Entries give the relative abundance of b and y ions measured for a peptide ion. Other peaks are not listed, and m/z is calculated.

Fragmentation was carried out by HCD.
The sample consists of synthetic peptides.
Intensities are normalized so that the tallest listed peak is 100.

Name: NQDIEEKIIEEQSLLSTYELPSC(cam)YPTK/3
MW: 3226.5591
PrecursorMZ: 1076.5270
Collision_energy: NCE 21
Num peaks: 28
147.113 3 y1
243.109 6 b2
345.213 20 y3
471.220 8 b4
508.277 10 y4
735.360 8 b12^2+
778.876 16 b13^2+
779.877 7 y13^2+
835.418 13 b14^2+
852.392 100 y7
857.400 6 b7
891.960 48 b15^2+
935.476 6 b16^2+
965.476 29 y8
970.484 10 b8
1067.531 75 b18^2+
1083.568 17 b9
1094.519 31 y9
1132.052 27 b19^2+
1188.594 19 b20^2+
1212.611 9 b10
1257.582 26 y10
1280.637 5 b22^2+
1358.630 15 y11
1445.662 28 y12
1493.236 11 y25^2+
1558.746 10 y13
1669.828 6 b14

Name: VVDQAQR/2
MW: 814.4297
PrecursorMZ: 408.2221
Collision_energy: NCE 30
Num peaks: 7
175.119 12 y1
199.144 16 b2
303.178 3 y2
374.215 8 y3
502.273 23 y4
617.300 100 y5
716.369 25 y6

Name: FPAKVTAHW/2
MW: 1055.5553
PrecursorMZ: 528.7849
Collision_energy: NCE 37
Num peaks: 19
205.097 38 y1
245.128 42 b2
316.166 12 b3
342.156 100 y2
371.206 15 y6^2+
406.724 11 y7^2+
413.193 20 y3
426.740 6 b8^2+
444.261 5 b4
455.251 96 y8^2+
514.241 47 y4
543.329 5 b5
613.309 63 y5
644.377 3 b6
715.414 10 b7
741.404 59 y6
812.441 70 y7
852.473 6 b8
909.494 20 y8

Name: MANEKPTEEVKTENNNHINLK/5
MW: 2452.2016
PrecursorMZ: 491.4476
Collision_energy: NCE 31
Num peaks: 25
147.113 43 y1
203.085 16 b2
244.166 5 y4^2+
260.197 12 y2
312.695 6 y5^2+
317.128 7 b3
336.163 4 b6^2+
369.716 5 y6^2+
374.240 20 y3
442.237 13 y11^3+
475.260 23 y12^3+
483.759 16 y8^2+
487.324 22 y4
518.274 12 y13^3+
548.281 11 y9^2+
561.288 7 y14^3+
565.263 10 b10^2+
594.971 7 y15^3+
598.805 41 y10^2+
627.322 100 y16^3+
662.852 33 y11^2+
670.020 18 y17^3+
841.429 9 y14^2+
891.953 10 y15^2+
940.479 22 y16^2+

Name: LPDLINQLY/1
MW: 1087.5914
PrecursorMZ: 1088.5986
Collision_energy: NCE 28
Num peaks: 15
182.081 3 y1
211.144 4 b2
295.165 2 y2
326.171 49 b3
423.224 4 y3
439.255 99 b4
537.267 11 y4
552.339 65 b5
650.351 4 y5
666.382 50 b6
763.435 3 y6
794.441 100 b7
878.462 1 y7
907.525 64 b8
975.515 11 y8

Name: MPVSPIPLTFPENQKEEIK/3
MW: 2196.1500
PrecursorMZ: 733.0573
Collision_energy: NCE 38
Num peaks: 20
147.113 27 y1
260.197 24 y2
328.169 5 b3
389.239 5 y3
518.282 9 y4
557.791 44 y9^2+
631.325 15 y10^2+
646.377 12 y5
681.849 18 y11^2+
738.391 9 y12^2+
774.436 5 y6
786.917 54 y13^2+
888.479 15 y7
969.487 13 b17^2+
1017.521 7 y8
1114.574 100 y9
1261.642 24 y10
1362.690 25 y11
1475.774 5 y12
1572.827 23 y13

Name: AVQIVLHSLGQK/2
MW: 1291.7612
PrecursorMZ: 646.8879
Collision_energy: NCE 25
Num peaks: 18
147.113 13 y1
171.113 24 b2
299.171 92 b3
332.193 18 y3
412.255 43 b4
497.806 6 y9^2+
511.324 31 b5
532.309 30 y5
561.835 100 y10^2+
611.369 14 y11^2+
624.408 6 b6
669.368 58 y6
761.467 18 b7
782.452 71 y7
881.520 90 y8
994.604 70 y9
1122.663 21 y10
1146.663 20 b11

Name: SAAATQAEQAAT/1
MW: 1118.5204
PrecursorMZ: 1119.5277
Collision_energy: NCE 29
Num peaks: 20
120.066 1 y1
159.076 5 b2
191.103 2 y2
230.114 65 b3
262.140 1 y3
301.151 87 b4
390.198 14 y4
402.198 43 b5
519.241 6 y5
530.257 59 b6
590.278 6 y6
601.294 100 b7
718.337 8 y7
730.337 53 b8
819.384 4 y8
858.395 43 b9
890.421 1 y9
929.432 81 b10
961.458 1 y10
1000.469 19 b11

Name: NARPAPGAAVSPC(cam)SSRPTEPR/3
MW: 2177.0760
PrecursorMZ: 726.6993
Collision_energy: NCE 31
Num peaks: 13
175.119 8 y1
272.172 100 y2
342.188 16 b3
403.717 6 b9^2+
599.315 8 y5
790.392 6 b16^2+
806.427 10 b9
834.910 11 y16^2+
870.428 5 y17^2+
889.442 4 b18^2+
918.955 23 y18^2+
953.963 92 b19^2+
992.527 4 b11